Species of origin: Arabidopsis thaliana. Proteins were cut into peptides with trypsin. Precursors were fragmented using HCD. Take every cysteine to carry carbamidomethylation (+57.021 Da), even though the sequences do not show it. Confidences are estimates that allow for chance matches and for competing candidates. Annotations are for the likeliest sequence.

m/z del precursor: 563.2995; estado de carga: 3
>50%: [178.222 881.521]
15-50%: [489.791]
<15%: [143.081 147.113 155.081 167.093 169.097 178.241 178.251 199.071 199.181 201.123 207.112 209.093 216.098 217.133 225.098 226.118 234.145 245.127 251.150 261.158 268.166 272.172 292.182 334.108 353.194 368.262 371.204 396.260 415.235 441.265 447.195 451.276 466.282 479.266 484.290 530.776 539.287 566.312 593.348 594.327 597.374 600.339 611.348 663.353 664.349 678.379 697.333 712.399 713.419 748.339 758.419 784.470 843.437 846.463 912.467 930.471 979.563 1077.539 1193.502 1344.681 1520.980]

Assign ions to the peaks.
147.113 -> y1+, 234.145 -> y2+, 371.204 -> y3+, 484.290 -> y4+, 597.374 -> y5+, 712.399 -> y6+, 843.437 -> y7+, 930.471 -> y8+, 1077.539 -> y9+, 216.098 -> b2+, 611.348 -> b6+, 758.419 -> b7+, 353.194 -> y3-H2O+, 466.282 -> y4-H2O+, 912.467 -> y8-H2O+, 199.071 -> b2-NH3+, 594.327 -> b6-NH3+, 268.166 -> int PGI, 334.108 -> int SMD, 396.260 -> int KPGI, 415.235 -> int PGIF

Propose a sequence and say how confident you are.
TNKPGIFSMDILHSK (very high)